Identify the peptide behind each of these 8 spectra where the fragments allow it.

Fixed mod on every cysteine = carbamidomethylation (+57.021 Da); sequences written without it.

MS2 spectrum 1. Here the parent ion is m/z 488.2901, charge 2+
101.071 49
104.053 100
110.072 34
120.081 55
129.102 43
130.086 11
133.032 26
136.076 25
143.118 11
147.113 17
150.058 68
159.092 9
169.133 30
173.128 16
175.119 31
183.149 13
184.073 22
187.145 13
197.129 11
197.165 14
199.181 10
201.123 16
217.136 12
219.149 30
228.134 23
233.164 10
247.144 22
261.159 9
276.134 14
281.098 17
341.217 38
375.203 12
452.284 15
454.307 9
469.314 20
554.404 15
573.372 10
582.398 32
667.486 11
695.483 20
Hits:
1. KLNLILMM (98%)
Theoretical neutral mass: 974.5657 Da | Explained intensity: 36% | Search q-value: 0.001 | Observed mass: 974.566 Da | Specificity: one end was not made by the enzyme | Order taken from the database: K1-L4
Assignments: immonium M at 104.053 | y1 at 150.058 | y2 at 281.098 | internal LNL at 341.217 | b4-NH3 at 452.284 | b4 at 469.314 | a5 at 554.404 | b5 at 582.398 | a6 at 667.486 | b6 at 695.483

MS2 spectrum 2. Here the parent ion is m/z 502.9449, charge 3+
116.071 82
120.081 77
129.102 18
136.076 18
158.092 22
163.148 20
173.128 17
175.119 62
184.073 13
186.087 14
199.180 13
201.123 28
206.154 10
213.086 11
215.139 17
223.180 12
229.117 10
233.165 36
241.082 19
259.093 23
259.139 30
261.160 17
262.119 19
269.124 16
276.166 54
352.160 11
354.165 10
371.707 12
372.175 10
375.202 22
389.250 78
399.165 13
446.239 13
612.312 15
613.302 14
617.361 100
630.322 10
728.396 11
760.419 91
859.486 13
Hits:
1. LFNATTVE[Methyl]DLITR (90%)
Theoretical neutral mass: 1505.8090 Da | Explained intensity: 74% | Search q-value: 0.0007 | Observed mass: 1505.813 Da | Order taken from the database: L1-F2, D9-L10
Assignments: immonium F at 120.081 | y1-NH3 at 158.092 | internal TV-CO at 173.128 | y1 at 175.119 | internal NA at 186.087 | internal TV at 201.123 | internal IT at 215.139 | internal DL at 229.117 | a2 at 233.165 | internal E[Methyl]D-H2O at 241.082 | internal E[Methyl]D at 259.093 | y2-NH3 at 259.139 | b2 at 261.160 | internal FN at 262.119 | y2 at 276.166 | internal E[Methyl]DL-H2O at 354.165 | y6-H2O^2 at 371.707 | internal E[Methyl]DL at 372.175 | b3 at 375.202 | y3 at 389.250 | b4 at 446.239 | y5 at 617.361 | b6-H2O at 630.322 | y6 at 760.419 | y7 at 859.486

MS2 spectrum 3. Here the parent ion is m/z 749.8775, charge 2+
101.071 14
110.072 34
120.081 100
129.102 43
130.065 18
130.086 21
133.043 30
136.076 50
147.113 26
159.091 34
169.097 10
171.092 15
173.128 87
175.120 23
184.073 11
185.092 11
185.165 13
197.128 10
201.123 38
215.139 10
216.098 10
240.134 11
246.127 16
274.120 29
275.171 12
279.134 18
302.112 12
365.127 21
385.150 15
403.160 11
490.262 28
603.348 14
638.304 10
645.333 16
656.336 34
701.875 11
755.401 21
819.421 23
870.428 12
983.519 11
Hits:
1. SIFGCITDISQQK isolated at M+2 (95%)
Theoretical neutral mass: 1495.7341 Da | Explained intensity: 49% | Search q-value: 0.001 | Observed mass: 1497.740 Da (M+2 peak) | Order taken from the database: S1-I2, F3-I6, T7-D8, S10-Q11
Assignments: immonium Q at 101.071 | immonium F at 120.081 | y1-H2O at 129.102 | y1-NH3 at 130.086 | immonium C(cam) at 133.043 | y1 at 147.113 | a2 at 173.128 | b2 at 201.123 | y2 at 275.171 | internal FGC at 365.127 | y4 at 490.262 | y5 at 603.348 | y7 at 819.421
Another precursor seems to contribute: DWTIIDVPPGTER, 2+, precursor 749.88. Ions: y1 at 175.120 | b2 at 302.112 | b3 at 403.160 | y6 at 656.336 | y7 at 755.401 | y8 at 870.428 | y9 at 983.519

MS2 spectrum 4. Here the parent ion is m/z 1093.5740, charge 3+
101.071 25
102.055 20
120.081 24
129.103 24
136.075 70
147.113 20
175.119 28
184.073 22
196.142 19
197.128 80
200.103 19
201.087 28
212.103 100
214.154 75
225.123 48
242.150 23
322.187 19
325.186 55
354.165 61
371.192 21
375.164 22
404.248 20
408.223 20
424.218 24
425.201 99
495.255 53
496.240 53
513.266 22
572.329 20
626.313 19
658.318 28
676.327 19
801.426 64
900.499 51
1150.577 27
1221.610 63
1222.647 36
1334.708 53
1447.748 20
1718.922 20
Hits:
1. QIEAAYPNITAESGIEAALLASYVTQHIFR isolated at M+2 (85%)
Theoretical neutral mass: 3275.6826 Da | Explained intensity: 76% | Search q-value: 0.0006 | Observed mass: 3277.700 Da (M+2 peak) | Order taken from the database: Q1-I2, P7-I15, E16-L19, L20-Y23, T25-Q26, H27-I28
Assignments: a1 at 101.071 | immonium E at 102.055 | immonium F at 120.081 | immonium Y at 136.075 | y1 at 175.119 | internal EA at 201.087 | internal PN at 212.103 | a2 at 214.154 | b2-NH3 at 225.123 | b2 at 242.150 | y2 at 322.187 | internal PNI at 325.186 | b3-NH3 at 354.165 | b3 at 371.192 | internal YPN at 375.164 | b4-H2O at 424.218 | b4-NH3 at 425.201 | b5-H2O at 495.255 | b5-NH3 at 496.240 | b5 at 513.266 | y4 at 572.329 | internal PNITAE at 626.313 | b6-H2O at 658.318 | b6 at 676.327 | y6 at 801.426 | y7 at 900.499 | y11 at 1334.708 | y15 at 1718.922

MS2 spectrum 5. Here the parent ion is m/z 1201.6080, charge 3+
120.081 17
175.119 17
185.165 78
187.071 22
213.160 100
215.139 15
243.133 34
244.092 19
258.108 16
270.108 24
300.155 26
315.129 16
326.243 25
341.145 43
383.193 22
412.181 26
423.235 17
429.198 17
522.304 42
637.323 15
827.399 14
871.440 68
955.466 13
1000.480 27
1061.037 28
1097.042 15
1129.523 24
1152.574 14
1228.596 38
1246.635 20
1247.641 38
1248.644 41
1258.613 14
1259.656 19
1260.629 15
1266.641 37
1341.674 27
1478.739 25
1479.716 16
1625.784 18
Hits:
1. IVLEGEADQLPDQAPGDLIFHLVEEPHDVFTR isolated at M+3 (99%)
Theoretical neutral mass: 3598.7944 Da | Explained intensity: 84% | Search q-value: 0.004 | Observed mass: 3601.802 Da (M+3 peak) | Order taken from the database: I1-V2, E4-D8, P11-A14, P15-I19, P26-H27, F30-T31
Assignments: immonium F at 120.081 | y1 at 175.119 | a2 at 185.165 | internal EG at 187.071 | b2 at 213.160 | internal LE-CO at 215.139 | internal LE at 243.133 | internal DQ at 244.092 | internal GEA at 258.108 | internal PGD at 270.108 | internal LEG at 300.155 | internal ADQ at 315.129 | b3 at 326.243 | internal PDQ at 341.145 | internal PGDL at 383.193 | internal PDQA at 412.181 | y3 at 423.235 | internal LEGE at 429.198 | y4 at 522.304 | y5 at 637.323 | b8 at 827.399 | y7 at 871.440 | b9 at 955.466 | y8 at 1000.480 | y18^2 at 1061.037 | y9 at 1129.523 | y10 at 1228.596 | y22^2 at 1266.641 | y11 at 1341.674 | y12 at 1478.739 | b14 at 1479.716 | y13 at 1625.784

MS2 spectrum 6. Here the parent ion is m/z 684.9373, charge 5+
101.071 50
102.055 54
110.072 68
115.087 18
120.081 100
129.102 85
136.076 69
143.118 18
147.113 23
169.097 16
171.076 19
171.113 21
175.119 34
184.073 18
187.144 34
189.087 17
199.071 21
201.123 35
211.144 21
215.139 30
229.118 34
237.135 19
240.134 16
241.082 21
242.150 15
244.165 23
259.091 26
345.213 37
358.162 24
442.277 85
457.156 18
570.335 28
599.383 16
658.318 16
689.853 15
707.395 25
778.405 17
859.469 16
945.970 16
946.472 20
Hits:
1. ESEEVEKQLEEVVFDHLHATAYQHQPLGR isolated at M+2 (50%)
2. ESEEVEKQ[Deamidated]LEEVVFDHLHATAYQHQPLGR isolated at M+1 (10%)
Deamidation and a 13C precursor both add about 1 Da.
Observed mass: 3419.650 Da (M+2 peak)
Assignments (top candidate): immonium Q at 101.071 | a1 at 102.055 | immonium H at 110.072 | immonium F at 120.081 | immonium Y at 136.076 | internal LG-CO at 143.118 | internal LG at 171.113 | y1 at 175.119 | a2 at 189.087 | b2-H2O at 199.071 | internal EV-CO at 201.123 | internal PL at 211.144 | internal EV at 229.118 | internal EE-H2O at 241.082 | internal QL at 242.150 | internal EE at 259.091 | internal EEV at 358.162 | y4 at 442.277 | b4-H2O at 457.156 | y5 at 570.335 | y12^2 at 689.853 | y6 at 707.395 | y16^2 at 945.970 | y16^2 isotope at 946.472

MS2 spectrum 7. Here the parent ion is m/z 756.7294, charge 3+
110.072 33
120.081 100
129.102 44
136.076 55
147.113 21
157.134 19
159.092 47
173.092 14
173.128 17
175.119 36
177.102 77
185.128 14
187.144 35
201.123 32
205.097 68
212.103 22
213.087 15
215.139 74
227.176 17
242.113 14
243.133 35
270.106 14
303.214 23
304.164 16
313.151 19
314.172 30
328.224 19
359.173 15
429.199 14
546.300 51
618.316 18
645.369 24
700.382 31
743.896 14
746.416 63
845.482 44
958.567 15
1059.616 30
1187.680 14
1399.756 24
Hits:
1. GFVTGTAFSPDGATLVTVGADRK isolated at M+1 (99%)
Theoretical neutral mass: 2266.1594 Da | Explained intensity: 68% | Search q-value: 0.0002 | Observed mass: 2267.166 Da (M+1 peak) | Order taken from the database: G1-F2, T4-F8, P10-D11, G12-A13, G19-D21
Assignments: immonium F at 120.081 | y1-H2O at 129.102 | y1 at 147.113 | internal TA at 173.092 | internal VT-CO at 173.128 | a2 at 177.102 | internal TL-CO at 187.144 | internal VT at 201.123 | b2 at 205.097 | internal PD at 213.087 | internal TL at 215.139 | internal PDG at 270.106 | y2 at 303.214 | b3 at 304.164 | y5 at 546.300 | y6 at 645.369 | y14^2 at 700.382 | y15^2 at 743.896 | y7 at 746.416 | y8 at 845.482 | y9 at 958.567 | y10 at 1059.616 | y12 at 1187.680 | y14 at 1399.756

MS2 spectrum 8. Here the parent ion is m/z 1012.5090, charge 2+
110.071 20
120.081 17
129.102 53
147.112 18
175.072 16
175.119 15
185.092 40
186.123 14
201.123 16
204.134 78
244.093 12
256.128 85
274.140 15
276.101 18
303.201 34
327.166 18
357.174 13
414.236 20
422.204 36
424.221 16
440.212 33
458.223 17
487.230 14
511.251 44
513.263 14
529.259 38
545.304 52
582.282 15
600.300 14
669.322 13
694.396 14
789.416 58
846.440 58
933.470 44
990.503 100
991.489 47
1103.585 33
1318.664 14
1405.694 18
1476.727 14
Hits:
1. SSVTTAASSQLGSGPFNQVGK isolated at M+1 (99%)
Theoretical neutral mass: 2022.0018 Da | Explained intensity: 71% | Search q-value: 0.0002 | Observed mass: 2023.003 Da (M+1 peak) | Order taken from the database: T4-A6, S9-Q10, P15-F16, N17-Q18
Assignments: immonium F at 120.081 | y1-H2O at 129.102 | y1 at 147.112 | b2 at 175.072 | y2-H2O at 186.123 | internal VT at 201.123 | y2 at 204.134 | b3-H2O at 256.128 | b3 at 274.140 | y3 at 303.201 | b4-H2O at 357.174 | y4-NH3 at 414.236 | b5-H2O at 458.223 | y10-NH3^2 at 487.230 | b6-H2O at 529.259 | y5 at 545.304 | b7-H2O at 600.300 | y7 at 789.416 | y8 at 846.440 | y9 at 933.470 | y10 at 990.503 | y11 at 1103.585 | y13 at 1318.664 | y14 at 1405.694 | y15 at 1476.727

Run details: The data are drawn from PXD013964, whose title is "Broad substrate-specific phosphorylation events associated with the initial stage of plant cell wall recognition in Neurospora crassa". Sample from Neurospora crassa. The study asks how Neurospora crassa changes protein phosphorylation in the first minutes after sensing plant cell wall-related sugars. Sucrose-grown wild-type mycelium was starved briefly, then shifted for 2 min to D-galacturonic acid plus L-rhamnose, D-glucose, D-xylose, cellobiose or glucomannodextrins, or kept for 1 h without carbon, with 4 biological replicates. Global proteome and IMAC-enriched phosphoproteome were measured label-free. Digest: trypsin. Acquisition was done on Q Exactive.